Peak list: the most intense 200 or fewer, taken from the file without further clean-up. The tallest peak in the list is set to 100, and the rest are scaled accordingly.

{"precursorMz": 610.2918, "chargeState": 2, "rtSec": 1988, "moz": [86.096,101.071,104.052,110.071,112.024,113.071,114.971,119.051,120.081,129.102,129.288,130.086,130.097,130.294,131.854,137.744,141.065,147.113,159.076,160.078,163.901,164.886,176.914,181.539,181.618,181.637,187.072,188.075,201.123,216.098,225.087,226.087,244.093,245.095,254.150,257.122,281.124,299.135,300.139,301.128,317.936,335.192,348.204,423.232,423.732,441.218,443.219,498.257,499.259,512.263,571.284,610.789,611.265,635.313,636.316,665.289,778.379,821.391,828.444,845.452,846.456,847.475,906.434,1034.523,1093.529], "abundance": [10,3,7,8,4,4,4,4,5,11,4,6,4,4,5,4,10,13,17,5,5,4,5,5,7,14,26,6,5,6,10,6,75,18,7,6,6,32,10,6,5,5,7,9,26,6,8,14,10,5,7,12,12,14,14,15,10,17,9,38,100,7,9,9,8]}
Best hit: GEGMPLHYSTK
Chance of being right: 99%
Mods: none | Share of listed intensity explained: 40% | Cleavages seen: 7 of 10 | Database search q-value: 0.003 | Precursor neutral mass: 1218.569 Da | Order taken from the database: G1-E2, P5-L6, S9-T10
Identified fragments: 244.093 = b3, 845.452 = y7, 187.072 = b2, 245.095 = b3 isotope, 159.076 = a2, 498.257 = y4, 635.313 = y5, 147.113 = y1, 129.102 = y1-H2O, 86.096 = imm. L/I, 499.259 = y4 isotope, 423.232 = y7^2, 110.071 = imm. H, 348.204 = internal PLH, 104.052 = imm. M, 130.086 = y1-NH3, 188.075 = b2 isotope, 216.098 = a3, 335.192 = y3, 160.078 = a2 isotope

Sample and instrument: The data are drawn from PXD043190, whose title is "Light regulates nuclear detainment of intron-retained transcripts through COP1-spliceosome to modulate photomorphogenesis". The sample was sourced from Arabidopsis thaliana. Enzymatic digestion was performed using trypsin. Mass spectrometer: Orbitrap Fusion. Fragmentation method: HCD.